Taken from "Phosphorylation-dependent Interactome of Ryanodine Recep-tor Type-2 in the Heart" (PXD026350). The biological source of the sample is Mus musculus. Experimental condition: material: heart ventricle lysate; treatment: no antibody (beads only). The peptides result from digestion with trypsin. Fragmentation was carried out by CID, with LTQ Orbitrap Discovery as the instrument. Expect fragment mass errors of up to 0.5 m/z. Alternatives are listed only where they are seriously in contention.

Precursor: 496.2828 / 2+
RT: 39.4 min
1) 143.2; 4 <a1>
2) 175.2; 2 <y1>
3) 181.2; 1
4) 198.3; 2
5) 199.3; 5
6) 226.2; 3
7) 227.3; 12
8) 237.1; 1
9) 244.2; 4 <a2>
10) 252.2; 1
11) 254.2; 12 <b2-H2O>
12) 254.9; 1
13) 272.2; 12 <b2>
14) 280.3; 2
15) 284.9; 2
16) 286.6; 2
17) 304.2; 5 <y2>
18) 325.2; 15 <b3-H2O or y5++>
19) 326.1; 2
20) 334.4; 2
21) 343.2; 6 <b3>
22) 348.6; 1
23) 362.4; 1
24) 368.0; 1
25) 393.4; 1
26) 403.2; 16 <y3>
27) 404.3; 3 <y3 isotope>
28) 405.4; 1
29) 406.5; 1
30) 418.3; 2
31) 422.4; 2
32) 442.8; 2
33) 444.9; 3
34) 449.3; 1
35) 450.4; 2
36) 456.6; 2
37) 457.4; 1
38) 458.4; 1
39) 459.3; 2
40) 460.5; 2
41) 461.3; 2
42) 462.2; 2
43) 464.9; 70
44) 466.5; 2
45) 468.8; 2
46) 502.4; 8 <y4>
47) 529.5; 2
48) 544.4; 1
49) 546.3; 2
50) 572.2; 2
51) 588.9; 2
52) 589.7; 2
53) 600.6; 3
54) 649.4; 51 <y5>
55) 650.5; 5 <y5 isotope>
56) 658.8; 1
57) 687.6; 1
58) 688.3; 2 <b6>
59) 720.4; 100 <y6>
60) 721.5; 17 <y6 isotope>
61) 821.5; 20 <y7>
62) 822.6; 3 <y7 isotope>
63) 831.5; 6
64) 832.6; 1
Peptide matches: {"[+57.0215]-ITAFVVER": "likely, 80%"}